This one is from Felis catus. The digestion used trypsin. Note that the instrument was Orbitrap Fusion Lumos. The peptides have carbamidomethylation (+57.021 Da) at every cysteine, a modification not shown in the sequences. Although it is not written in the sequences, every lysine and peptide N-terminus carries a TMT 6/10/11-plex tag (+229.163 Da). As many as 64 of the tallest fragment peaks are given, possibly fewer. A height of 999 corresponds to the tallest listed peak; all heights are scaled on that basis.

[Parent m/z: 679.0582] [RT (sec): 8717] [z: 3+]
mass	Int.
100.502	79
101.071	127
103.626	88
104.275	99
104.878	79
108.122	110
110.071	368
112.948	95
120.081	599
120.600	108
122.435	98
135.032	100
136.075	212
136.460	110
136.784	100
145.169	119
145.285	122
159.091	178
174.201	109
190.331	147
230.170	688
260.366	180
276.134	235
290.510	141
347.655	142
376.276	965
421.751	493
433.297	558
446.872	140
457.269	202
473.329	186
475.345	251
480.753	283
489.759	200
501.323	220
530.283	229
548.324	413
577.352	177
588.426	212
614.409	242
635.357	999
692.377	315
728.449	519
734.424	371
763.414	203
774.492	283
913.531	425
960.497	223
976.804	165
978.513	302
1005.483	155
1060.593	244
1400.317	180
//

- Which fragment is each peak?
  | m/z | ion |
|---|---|
| 376.276 | y1 +K |
| 433.297 | y2 +G |
| 548.324 | y3 +N[Deamidated] |
| 635.357 | y4 +S |
| 734.424 | y5 +V |
| 501.323 | b3 +ASL |
| 614.409 | b4 +I |
| 728.449 | b5 +N |
| 913.531 | b7 +NA |
| 1060.593 | b8 +F |
| 473.329 | a3 |
| 276.134 | int FQ |
| 101.071 | immonium Q |
| 120.081 | immonium F |
| 230.170 | whole tag |

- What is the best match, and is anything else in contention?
  1) ASLINNAFQLVSN[Deamidated]GK, firm

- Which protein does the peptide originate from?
  Aminopeptidase (ERAP1, A0ABI7WVQ6), residues 673 to 687.

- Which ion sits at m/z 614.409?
  m/z 614.409 corresponds to b4, i.e. the first 4 residues (ASLI), charge 1+.